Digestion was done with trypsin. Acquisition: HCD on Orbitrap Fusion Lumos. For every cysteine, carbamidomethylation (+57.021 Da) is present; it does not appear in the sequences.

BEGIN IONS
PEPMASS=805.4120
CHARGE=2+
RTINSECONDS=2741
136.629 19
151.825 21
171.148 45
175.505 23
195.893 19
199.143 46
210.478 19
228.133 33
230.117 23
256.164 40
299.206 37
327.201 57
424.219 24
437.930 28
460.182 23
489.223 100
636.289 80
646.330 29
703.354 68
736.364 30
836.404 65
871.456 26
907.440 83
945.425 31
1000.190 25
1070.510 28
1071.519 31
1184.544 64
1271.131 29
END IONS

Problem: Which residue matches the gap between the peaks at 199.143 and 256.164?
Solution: The separation is 57.021, consistent with glycine (G) at residue mass 57.021.

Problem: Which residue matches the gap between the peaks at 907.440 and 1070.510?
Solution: The observed gap, 163.070, agrees with the residue mass of tyrosine (Y), 163.063.

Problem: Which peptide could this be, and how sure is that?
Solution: VVGAVNYATVFPGCR [firm, 99%]

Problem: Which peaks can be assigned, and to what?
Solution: y(4) 489.223, y(5) 636.289, y(7) 836.404, y(8) 907.440, y(9) 1070.510, y(10) 1184.544, b(2) 199.143, b(3) 256.164, b(4) 327.201, a(2) 171.148, a(4) 299.206, internal VGA 228.133, y(9) iso1 1071.519

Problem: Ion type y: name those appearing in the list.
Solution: y4, y5, y7, y8, y9 and y10.

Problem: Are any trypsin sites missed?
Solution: No missed cleavages.

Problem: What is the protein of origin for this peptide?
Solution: Glycosyl transferase (gtf1, A0QPG4), residues 305 to 319.